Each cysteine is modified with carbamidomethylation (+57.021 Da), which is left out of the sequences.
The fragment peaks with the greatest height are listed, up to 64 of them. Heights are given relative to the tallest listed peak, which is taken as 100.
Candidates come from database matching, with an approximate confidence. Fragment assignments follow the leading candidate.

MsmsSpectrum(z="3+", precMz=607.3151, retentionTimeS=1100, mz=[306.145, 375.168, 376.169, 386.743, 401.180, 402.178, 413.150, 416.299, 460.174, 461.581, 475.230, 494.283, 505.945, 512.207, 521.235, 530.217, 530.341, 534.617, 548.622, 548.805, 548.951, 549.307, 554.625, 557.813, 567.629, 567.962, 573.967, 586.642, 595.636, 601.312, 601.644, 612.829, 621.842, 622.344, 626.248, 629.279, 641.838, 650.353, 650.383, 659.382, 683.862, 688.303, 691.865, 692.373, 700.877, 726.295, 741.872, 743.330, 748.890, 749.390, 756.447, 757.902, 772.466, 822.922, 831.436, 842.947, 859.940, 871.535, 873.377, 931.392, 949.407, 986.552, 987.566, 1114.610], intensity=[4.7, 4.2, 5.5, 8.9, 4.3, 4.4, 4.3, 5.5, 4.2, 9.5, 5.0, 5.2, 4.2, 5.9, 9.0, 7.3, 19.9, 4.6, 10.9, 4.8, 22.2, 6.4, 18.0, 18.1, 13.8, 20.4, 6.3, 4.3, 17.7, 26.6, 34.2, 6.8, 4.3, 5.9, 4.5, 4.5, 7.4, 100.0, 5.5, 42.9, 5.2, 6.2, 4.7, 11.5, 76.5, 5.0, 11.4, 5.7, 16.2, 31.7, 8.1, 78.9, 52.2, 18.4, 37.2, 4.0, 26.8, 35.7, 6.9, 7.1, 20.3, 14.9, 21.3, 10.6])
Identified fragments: 416.299 y3 +LKR; 530.341 y4 +N; 659.382 y5 +E; 772.466 y6 +L; 871.535 y7 +V; 986.552 y8 +D; 1114.610 y9 +Q; 557.813 y9++; 621.842 y10++ +Q; 650.353 y11++ +G; 700.877 y12++ +T; 757.902 y13++ +N; 831.436 y14++ +F; 554.625 y14+++; 859.940 y15++ +G; 306.145 b3 +TGF; 521.235 b5 +NT; 949.407 b9; 548.805 y9-H2O++; 641.838 y11-NH3++; 691.865 y12-H2O++; 748.890 y13-H2O++; 749.390 y13-NH3++; 822.922 y14-NH3++; 402.178 b4-H2O; 688.303 b7-H2O; 931.392 b9-H2O; 601.312 precursor-H2O+++; 601.644 precursor-NH3+++; 401.180 internal NTGQ; 549.307 y9-H2O++ iso1; 622.344 y10++ iso1
Matches:
  TGFNTGQQDVLENLKR (prob. 99%)
PTMs: none; Chemical formula: C77H126N24O27; Matched intensity: 74%; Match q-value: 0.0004; From protein: Crh-like protein (DAPK24_027260, A0AAV5R6C8); Location: 343-358; Species: Pichia kluyveri

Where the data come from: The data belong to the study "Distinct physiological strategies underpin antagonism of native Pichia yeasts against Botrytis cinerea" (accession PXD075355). Organisms in this study: Pichia kudriavzevii and Pichia kluyveri. The study examines the physiological strategies by which native Pichia yeasts antagonise the grey mould fungus Botrytis cinerea. Proteomes of Pichia kluyveri and Pichia kudriavzevii grown in mono-culture were profiled by label-free proteomics; only one run per species is deposited here. Tryptic peptides (200 ng) separated on nanoElute C18 column with 20-min gradient; timsTOF Pro 2, DDA-PASEF, m/z 100–1700, label-free; identification with PEAKS. Sample details: material: cells from culture; treatment: mono-culture. The protease here was trypsin. Acquired on timsTOF Pro.